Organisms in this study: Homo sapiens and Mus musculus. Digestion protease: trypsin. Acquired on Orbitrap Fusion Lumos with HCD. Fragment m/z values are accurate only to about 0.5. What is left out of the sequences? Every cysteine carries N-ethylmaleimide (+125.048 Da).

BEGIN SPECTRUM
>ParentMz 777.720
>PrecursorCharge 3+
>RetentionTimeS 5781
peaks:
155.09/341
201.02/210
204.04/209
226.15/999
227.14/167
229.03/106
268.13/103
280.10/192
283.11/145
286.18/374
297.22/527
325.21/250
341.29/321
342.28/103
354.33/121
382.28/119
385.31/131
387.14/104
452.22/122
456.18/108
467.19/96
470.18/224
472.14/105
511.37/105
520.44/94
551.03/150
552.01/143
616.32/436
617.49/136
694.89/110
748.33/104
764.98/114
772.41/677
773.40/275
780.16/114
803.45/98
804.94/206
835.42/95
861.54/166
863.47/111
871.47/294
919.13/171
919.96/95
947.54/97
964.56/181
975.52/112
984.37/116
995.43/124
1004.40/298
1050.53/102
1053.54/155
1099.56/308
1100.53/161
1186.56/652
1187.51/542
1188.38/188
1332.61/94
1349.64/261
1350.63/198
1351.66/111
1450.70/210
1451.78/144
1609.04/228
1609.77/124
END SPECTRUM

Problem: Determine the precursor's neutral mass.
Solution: 2330.138 Da, from (m/z − 1.00728) × 3.

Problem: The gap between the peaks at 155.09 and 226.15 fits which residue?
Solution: The spacing comes out at 71.06. That corresponds to alanine (A), residue mass 71.04.

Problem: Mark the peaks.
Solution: y2 +GK (204.04), y3 +H (341.29), y5 +FQ (616.32), y7 +GV (772.41), y8 +V (871.47), y9 +C (1099.56), y10 +S (1186.56), y11 +Y (1349.64), y12 +T (1450.70), y14++ +GT (804.94), y15++ +L (861.54), y16++ +D (919.13), y17++ +I (975.52), y18++ +G (1004.40), y19++ +V (1053.54), b2 +GP (155.09), b3 +A (226.15), b4 +V (325.21), b5 +G (382.28), y4-NH3 (452.22), y11-NH3 (1332.61), b10-H2O (863.47), b11-H2O (964.56), a4 (297.22), y5 M+1 (617.49), y7 M+1 (773.40), y9 M+1 (1100.53), y10 M+1 (1187.51), y11 M+1 (1350.63), y12 M+1 (1451.78)

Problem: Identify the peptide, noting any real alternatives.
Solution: GPAVGIDLGTTYSCVGVFQHGK
ID confidence: 0.99

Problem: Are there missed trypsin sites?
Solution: None were missed.

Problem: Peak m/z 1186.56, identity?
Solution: m/z: 1186.56 | Ion: y10 | Description: the last 10 residues (SCVGVFQHGK), charge 1+

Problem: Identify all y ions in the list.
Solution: y2, y3, y5, y7, y8, y9, y10, y11, y12, y14, y15, y16, y17, y18 and y19.

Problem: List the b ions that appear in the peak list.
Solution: b2, b3, b4 and b5.